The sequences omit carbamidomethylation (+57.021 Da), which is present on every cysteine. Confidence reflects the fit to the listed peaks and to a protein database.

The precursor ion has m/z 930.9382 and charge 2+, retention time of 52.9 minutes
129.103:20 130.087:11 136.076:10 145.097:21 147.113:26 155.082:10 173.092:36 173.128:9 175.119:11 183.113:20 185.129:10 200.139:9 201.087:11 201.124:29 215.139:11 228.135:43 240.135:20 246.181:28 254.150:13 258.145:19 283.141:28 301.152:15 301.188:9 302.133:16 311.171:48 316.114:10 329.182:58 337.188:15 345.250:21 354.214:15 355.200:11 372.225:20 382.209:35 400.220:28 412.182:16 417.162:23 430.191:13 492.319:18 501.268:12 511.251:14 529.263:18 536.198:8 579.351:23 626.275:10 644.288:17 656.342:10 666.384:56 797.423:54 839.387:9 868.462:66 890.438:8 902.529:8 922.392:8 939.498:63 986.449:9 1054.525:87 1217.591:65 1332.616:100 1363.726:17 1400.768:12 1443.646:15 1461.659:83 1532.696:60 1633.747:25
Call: AGVTAEDYDAAMSSFVVK
Confidence: 99%
Runners-up: -
Modifications: none
Chemical formula: C81H125N19O29S
Mass error: +0.4 ppm
Bonds covered: 15 of 17
Protein: Thiol:disulfide interchange protein (dsbA, A0A6L9JK43)
Taxon: Photorhabdus laumondii
Measured neutral mass: 1859.862 Da
Assignments: 129.103 (y1-H2O+); 130.087 (y1-NH3+); 136.076 (imm. Y); 145.097 (int. TA-CO); 147.113 (y1+); 155.082 (int. TA-H2O); 173.092 (int. TA); 173.128 (int. VT-CO); 183.113 (int. VT-H2O); 200.139 (a3+); 201.087 (int. AE); 201.124 (int. VT); 228.135 (b3+); 240.135 (int. GVT-H2O); 246.181 (y2+); 258.145 (int. GVT); 301.188 (a4+); 302.133 (int. TAE); 311.171 (b4-H2O+); 316.114 (int. AED); 329.182 (b4+); 345.250 (y3+); 372.225 (a5+); 382.209 (b5-H2O+); 400.220 (b5+); 417.162 (int. TAED); 492.319 (y4+); 501.268 (a6+); 511.251 (b6-H2O+); 529.263 (b6+); 579.351 (y5+); 626.275 (b7-H2O+); 644.288 (b7+); 666.384 (y6+); 797.423 (y7+); 868.462 (y8+); 939.498 (y9+); 1054.525 (y10+); 1217.591 (y11+); 1332.616 (y12+); 1443.646 (y13-H2O+); 1461.659 (y13+); 1532.696 (y14+); 1633.747 (y15+)

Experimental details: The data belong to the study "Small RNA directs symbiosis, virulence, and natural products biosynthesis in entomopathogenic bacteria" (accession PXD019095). The material is from Photorhabdus laumondii. Cleaved with trypsin. The experiment used Q Exactive as its mass spectrometer.